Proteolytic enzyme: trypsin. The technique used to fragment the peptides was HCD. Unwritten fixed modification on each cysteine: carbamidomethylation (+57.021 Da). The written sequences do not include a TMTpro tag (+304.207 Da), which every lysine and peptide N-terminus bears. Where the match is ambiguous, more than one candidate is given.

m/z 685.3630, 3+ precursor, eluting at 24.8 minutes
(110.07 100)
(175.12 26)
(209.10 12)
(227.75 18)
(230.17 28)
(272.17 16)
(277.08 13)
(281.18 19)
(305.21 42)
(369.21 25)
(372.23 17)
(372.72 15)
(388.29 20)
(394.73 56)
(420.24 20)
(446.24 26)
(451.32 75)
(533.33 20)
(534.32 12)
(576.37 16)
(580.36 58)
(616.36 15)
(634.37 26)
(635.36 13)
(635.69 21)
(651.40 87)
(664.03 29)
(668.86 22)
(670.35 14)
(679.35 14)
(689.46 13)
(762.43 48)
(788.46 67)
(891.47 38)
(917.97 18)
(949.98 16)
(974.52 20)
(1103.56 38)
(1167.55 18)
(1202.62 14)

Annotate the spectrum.
451.32: y1 +K
580.36: y2 +E
651.40: y3 +A
788.46: y4 +H
394.73: y4 2+
420.24: b1 +D
533.33: b2 +L
634.37: b3 +T
762.43: b4 +Q
891.47: b5 +E
1167.55: b7 +M[Oxidation]E
616.36: b3-H2O
1103.56: b7-CH4SO
1202.62: b8-CH4SO
664.03: p-CH4SO 3+
679.35: p-H2O 3+
209.10: int HA
277.08: int EM[Oxidation]
110.07: H immonium
305.21: intact tag

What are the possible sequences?
DLTQEM[Oxidation]EVHAEK
Posterior probability: 0.99

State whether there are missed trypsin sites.
No missed sites.